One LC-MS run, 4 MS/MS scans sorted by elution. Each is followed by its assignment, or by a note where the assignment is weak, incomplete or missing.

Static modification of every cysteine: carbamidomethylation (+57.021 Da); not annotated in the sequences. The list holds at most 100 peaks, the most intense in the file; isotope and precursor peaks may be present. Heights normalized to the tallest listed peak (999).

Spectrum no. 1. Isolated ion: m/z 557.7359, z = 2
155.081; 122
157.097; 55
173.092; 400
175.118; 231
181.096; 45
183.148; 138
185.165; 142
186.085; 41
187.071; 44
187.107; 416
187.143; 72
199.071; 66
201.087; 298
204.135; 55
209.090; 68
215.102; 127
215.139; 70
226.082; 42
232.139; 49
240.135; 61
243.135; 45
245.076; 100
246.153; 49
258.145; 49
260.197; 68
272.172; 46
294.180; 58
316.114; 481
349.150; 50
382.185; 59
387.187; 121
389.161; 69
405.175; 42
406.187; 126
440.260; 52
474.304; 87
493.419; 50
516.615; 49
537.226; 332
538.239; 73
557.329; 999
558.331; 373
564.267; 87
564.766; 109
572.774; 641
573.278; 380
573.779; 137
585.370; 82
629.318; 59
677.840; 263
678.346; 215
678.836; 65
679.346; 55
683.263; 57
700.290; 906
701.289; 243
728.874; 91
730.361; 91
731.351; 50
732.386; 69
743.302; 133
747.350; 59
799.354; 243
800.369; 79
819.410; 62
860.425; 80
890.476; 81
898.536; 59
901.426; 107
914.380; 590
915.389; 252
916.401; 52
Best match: unassigned

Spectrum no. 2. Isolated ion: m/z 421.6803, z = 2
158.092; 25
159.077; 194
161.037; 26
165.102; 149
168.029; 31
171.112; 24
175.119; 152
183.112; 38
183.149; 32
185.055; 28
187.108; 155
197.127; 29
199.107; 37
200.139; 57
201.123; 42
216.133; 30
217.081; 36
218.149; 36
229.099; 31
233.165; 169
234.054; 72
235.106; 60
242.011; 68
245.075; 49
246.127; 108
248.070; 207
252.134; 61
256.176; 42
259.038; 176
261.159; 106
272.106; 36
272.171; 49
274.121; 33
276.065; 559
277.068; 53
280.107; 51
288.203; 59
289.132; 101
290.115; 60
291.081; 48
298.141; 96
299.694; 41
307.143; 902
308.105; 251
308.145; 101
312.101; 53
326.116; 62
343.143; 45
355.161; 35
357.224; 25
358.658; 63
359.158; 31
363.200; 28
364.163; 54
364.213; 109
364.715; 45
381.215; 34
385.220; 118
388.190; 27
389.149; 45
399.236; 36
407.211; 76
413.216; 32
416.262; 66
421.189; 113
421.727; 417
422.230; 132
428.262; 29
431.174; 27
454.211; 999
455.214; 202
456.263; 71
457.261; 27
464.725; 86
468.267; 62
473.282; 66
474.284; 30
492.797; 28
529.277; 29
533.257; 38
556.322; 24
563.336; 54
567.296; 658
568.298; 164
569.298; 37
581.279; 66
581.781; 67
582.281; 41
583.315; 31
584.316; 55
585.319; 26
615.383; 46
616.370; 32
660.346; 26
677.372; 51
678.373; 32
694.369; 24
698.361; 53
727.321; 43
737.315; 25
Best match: not identified

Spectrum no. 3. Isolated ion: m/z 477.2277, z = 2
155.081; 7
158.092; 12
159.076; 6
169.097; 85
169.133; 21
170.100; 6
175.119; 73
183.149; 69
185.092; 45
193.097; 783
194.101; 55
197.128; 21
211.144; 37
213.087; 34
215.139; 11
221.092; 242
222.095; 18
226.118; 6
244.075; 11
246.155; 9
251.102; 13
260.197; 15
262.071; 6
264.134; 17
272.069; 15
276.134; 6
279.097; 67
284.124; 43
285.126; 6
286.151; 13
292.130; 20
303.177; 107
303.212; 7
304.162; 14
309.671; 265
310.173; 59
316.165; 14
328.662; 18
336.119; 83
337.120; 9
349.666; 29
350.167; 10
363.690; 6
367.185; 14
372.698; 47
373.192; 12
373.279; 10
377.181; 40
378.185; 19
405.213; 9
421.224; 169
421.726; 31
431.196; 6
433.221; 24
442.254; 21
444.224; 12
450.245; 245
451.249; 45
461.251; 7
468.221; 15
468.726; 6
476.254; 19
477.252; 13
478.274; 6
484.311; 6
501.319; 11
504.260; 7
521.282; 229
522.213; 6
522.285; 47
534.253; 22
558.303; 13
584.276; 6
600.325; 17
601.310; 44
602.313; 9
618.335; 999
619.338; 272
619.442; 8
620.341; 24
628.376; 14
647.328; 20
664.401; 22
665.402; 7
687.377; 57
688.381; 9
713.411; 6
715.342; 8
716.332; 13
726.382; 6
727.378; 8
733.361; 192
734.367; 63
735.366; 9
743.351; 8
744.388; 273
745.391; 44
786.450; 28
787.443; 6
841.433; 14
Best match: unidentified

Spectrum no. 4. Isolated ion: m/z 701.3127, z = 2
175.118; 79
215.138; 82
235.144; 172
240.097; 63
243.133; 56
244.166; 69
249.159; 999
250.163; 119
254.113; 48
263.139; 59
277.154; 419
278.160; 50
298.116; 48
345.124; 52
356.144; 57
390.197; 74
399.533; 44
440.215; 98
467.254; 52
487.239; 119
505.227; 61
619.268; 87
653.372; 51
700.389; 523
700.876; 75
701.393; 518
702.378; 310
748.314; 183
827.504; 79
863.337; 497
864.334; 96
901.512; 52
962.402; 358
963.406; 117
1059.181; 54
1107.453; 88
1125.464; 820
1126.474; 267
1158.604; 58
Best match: unassigned

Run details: Species sampled: Aquifex aeolicus. Experimental condition: strain: VF5; material: cells; medium: SME mineral medium with thiosulfate under H2/CO2; time: late exponential phase; extract: total protein extract (5% SDS), S-Trap digestion. Cleaved with trypsin. MS/MS on Q Exactive, fragmentation by HCD.